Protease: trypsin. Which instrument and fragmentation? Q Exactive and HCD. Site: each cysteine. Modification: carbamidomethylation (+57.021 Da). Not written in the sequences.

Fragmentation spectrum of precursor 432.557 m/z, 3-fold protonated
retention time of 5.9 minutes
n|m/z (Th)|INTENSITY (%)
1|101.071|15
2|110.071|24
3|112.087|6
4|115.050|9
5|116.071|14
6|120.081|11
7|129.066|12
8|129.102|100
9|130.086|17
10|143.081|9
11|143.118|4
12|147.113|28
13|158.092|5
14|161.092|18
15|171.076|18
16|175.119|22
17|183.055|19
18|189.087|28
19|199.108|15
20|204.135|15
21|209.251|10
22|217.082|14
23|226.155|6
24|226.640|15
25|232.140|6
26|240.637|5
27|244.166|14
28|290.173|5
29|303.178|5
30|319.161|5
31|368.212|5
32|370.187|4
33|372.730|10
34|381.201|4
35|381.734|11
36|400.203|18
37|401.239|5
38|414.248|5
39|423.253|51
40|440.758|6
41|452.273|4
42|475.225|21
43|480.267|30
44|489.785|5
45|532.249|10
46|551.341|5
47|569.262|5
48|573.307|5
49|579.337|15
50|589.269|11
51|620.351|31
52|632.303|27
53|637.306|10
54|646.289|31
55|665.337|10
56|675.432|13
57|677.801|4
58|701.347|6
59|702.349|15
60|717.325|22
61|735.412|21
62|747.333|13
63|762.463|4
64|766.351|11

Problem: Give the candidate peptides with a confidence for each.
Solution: RHSVVAGGGGGEGR - confident

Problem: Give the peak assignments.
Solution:
- 110.071: immonium H
- 112.087: immonium R-NH3
- 158.092: y1-NH3
- 175.119: y1
- 232.140: y2
- 240.637: b4++
- 290.173: b5++
- 381.201: b3
- 452.273: a4
- 475.225: y5
- 480.267: b4
- 532.249: y6
- 551.341: a5
- 579.337: b5
- 589.269: y7
- 646.289: y8
- 717.325: y9

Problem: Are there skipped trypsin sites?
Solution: No cut occurred after R1, so the count is 1.

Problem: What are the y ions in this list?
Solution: y1, y2, y5, y6, y7, y8 and y9.